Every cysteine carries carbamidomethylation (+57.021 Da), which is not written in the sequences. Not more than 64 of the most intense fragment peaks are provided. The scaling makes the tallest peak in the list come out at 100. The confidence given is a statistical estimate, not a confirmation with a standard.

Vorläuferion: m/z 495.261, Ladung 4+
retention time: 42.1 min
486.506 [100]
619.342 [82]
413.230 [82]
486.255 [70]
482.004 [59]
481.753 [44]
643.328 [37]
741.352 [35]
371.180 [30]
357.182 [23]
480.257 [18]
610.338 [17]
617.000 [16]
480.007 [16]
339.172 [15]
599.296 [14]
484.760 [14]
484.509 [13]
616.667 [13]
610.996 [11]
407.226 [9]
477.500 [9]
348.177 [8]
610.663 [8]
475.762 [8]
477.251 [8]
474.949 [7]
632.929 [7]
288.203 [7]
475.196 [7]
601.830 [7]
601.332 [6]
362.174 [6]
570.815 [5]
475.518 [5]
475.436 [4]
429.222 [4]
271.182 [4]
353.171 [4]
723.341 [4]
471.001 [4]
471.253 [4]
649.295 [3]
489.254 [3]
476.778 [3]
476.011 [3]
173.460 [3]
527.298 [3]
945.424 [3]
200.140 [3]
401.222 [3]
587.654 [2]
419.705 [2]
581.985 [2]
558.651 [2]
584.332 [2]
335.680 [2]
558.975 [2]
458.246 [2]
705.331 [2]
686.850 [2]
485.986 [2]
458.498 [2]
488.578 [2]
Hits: none found
Neutral mass: 1977.015 Da

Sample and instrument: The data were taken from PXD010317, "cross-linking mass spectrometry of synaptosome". Sample: Mus musculus. Recorded for this sample: run type: fraction series; strain: C57BL/6; material: hippocampus; extract: synaptosome fraction; treatment: DSSO cross-linking; fraction: SCX fraction 19. Digest: trypsin. For these measurements the instrument was LTQ Orbitrap Elite and fragmentation was done by CID.